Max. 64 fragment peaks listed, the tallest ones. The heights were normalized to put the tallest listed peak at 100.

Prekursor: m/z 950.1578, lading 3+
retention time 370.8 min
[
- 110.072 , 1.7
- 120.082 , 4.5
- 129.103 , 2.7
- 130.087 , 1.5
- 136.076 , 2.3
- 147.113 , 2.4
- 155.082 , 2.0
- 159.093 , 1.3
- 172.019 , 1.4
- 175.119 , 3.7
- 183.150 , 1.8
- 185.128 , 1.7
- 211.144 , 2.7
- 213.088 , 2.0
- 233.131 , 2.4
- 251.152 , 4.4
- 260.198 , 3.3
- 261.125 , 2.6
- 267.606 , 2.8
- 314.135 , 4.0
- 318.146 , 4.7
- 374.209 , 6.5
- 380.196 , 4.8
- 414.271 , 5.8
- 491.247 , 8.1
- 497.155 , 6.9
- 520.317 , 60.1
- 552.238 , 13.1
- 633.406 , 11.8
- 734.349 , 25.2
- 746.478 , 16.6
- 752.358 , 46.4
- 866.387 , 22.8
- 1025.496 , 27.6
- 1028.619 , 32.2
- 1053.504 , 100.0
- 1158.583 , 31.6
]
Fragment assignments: 147.11: y1 +K | 260.20: y2 +L | 520.32: y4 +PY | 633.41: y5 +L | 746.48: y6 +I | 251.15: b2 +LH | 380.20: b3 +E | 552.24: b5 +GD | 752.36: b7 +SL | 1053.50: b10 +PGF | 129.10: y1-18 | 130.09: y1-17 | 734.35: b7-18 | 155.08: internal PG | 183.15: internal LP-28 | 211.14: internal LP | 213.09: internal PD | 233.13: internal PY-28 | 261.13: internal PY | 314.14: internal PDT | 374.21: internal LPY | 110.07: Imm-H | 120.08: Imm-F | 136.08: Imm-Y
Proposed peptides: {"LHEGDSLPGFPSPDTFEYLILPYLK": "90%"}
Theoretical neutral mass: 2847.4371 Da
Mass error: +5.1 ppm
Share of listed intensity explained: 68%
Bond coverage: 10 of 24
Protein: Dynamin-like protein, putative (BN1205_058930, B9Q341)
Residues: 438-462
Taxon: Toxoplasma gondii
Neutral mass: 2847.452 Da
Residues whose order the peaks leave open: L1-H2, G4-D5, S6-L7, P8-F10, P11-L19, P22-Y23

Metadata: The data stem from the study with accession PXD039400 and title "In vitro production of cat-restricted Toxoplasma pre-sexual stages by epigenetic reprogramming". Species in the dataset: Homo sapiens and Toxoplasma gondii RH. Conditions of this sample: strain: RH AP2XII-1 mAID / AP2XI-2 mAID; material: infected human foreskin fibroblast cells; genotype: AP2XII-1 and AP2XI-2 conditional double knockdown (auxin-inducible degron); treatment: indole-3-acetic acid (AP2 depletion); time: 48 h; medium: DMEM with 10% fetal bovine serum. enzyme=trypsin. The spectra were recorded on Q Exactive HF.